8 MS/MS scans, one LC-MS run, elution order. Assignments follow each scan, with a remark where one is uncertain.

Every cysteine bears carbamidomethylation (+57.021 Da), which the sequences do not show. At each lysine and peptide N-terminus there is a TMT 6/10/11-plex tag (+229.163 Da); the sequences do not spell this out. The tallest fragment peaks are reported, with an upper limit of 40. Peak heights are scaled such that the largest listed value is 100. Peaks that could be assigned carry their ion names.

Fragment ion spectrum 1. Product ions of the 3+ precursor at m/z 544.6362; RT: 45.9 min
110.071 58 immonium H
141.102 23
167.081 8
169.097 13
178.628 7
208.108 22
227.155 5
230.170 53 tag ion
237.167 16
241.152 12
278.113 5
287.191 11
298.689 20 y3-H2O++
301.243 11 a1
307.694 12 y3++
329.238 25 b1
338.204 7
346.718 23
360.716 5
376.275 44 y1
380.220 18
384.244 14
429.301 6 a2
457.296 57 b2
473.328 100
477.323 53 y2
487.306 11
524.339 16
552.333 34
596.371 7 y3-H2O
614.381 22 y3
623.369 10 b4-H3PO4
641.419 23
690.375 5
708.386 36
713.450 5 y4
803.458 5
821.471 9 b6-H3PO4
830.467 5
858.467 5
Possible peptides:
1. VQPS[+79.9663]PTVHTK | 0.90
2. VQPSPT[+79.9663]VHTK | 0.05
The doubt is over which residue is modified.

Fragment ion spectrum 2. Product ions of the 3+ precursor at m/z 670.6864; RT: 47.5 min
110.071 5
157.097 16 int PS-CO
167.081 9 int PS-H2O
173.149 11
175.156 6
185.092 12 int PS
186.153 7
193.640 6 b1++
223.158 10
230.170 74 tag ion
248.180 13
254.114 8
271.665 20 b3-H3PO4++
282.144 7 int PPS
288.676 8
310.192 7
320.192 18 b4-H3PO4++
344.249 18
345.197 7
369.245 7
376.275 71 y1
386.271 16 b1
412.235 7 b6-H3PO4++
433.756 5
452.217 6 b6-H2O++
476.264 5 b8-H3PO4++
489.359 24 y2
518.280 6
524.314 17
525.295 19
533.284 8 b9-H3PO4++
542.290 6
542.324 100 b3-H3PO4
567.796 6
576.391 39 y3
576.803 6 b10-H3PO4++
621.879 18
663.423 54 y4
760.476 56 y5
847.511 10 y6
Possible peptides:
1. RSS[+79.9663]PPSAGNSPSSLK | 0.90
2. RS[+79.9663]SPPSAGNSPSSLK | 0.10
The doubt is over which residue is modified.

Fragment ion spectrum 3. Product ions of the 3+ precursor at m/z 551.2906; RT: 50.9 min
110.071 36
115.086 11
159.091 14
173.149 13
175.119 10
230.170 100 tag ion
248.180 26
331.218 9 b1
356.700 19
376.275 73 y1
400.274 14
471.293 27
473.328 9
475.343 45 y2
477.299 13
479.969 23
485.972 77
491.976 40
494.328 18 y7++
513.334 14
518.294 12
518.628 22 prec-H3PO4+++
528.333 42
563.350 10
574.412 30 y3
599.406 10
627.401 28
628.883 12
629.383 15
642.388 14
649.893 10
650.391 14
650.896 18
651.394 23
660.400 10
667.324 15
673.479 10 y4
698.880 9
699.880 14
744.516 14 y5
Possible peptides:
1. TS[+79.9663]S[+79.9663]SRAVVVK | 0.65
2. TS[+79.9663]SS[+79.9663]RAVVVK | 0.15
3. TSS[+79.9663]S[+79.9663]RAVVVK | 0.10
The doubt is over which residue is modified.

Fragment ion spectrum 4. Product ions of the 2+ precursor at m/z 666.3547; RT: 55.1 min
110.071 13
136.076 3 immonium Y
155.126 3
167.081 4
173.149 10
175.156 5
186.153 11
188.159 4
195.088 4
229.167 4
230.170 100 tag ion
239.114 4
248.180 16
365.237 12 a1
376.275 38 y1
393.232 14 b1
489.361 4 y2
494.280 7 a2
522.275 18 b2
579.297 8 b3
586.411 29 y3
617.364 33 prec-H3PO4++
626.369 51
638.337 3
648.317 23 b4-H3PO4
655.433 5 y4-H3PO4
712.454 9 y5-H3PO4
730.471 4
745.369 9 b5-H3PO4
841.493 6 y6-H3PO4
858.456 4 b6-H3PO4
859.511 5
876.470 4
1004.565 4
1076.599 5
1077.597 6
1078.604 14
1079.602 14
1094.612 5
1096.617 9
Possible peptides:
1. YEGS[+79.9663]PLK | 0.45
2. EYGS[+79.9663]PLK | 0.30
3. something else | 0.25
Two adjacent residues could be the other way round.

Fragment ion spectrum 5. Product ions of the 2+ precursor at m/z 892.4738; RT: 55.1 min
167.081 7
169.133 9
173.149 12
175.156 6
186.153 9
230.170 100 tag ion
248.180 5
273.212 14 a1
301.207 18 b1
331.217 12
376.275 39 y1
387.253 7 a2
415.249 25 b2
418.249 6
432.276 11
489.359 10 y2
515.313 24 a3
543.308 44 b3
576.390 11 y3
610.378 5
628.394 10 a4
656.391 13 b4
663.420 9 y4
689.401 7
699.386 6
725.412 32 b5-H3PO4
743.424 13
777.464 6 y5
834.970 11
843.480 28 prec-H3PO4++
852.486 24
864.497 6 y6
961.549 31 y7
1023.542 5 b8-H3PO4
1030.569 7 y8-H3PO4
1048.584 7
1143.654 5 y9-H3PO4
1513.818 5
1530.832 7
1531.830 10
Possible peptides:
1. ANQIS[+79.9663]PSNSSLK | 0.98

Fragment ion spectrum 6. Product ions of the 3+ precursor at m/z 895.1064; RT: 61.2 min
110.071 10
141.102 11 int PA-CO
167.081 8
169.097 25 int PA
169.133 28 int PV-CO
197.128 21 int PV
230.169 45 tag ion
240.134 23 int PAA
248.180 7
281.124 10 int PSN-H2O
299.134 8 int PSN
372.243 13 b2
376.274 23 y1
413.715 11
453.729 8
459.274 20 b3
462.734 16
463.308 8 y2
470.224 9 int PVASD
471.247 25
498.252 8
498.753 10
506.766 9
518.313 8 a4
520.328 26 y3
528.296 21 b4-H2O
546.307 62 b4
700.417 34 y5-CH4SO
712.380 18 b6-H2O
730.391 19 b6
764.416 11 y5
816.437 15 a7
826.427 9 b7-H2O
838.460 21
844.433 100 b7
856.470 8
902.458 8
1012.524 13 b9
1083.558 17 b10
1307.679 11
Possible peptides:
1. AASSPSNPAALPVASDSS[+79.9663]PM[+15.9949]GSK | 0.55
2. AASSPSNPAALPVAS[+79.9663]DSSPM[+15.9949]GSK | 0.20
3. AASSPSNPAALPVASDS[+79.9663]SPM[+15.9949]GSK | 0.20
The doubt is over which residue is modified.

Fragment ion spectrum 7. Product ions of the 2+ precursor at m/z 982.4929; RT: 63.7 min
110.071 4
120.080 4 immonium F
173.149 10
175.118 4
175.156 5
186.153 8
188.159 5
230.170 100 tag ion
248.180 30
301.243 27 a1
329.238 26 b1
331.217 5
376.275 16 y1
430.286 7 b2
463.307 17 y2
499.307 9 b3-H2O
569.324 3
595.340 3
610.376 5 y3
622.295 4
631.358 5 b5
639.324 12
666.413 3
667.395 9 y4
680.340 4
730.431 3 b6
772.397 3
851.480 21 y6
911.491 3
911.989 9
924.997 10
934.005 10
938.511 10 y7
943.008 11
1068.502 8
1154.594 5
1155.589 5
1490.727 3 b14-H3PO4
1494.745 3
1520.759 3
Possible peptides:
1. VTSGGVS[+79.9663]ESPSGFSK | 0.90
2. VTSGGVSES[+79.9663]PSGFSK | 0.10
The doubt is over which residue is modified.

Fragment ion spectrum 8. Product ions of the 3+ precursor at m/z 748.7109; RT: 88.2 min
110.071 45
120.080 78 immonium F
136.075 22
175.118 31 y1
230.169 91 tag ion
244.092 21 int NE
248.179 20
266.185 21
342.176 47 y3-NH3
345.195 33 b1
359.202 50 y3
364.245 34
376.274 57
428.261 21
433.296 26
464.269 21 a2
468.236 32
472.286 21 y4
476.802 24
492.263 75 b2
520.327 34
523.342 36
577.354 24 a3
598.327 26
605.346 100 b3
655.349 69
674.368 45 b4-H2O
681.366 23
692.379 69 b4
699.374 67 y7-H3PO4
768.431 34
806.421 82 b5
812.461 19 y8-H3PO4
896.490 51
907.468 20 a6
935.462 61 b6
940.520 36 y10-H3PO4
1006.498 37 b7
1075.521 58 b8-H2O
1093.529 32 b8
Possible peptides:
1. DFLSNEASLGAIGTS[+79.9663]LPSR | 0.50
2. DFLSNEASLGAIGT[+79.9663]SLPSR | 0.45
The doubt is over which residue is modified.

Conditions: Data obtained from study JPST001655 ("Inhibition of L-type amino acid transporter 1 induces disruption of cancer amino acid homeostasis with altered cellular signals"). The analysed material came from Homo sapiens. Conditions of this sample: material: biliary tract cancer cells; strain: KKU-100; time: 15 min; extract: Fe(III)-IMAC phosphopeptide enrichment. Protease used: trypsin. Instrument of acquisition: Q Exactive.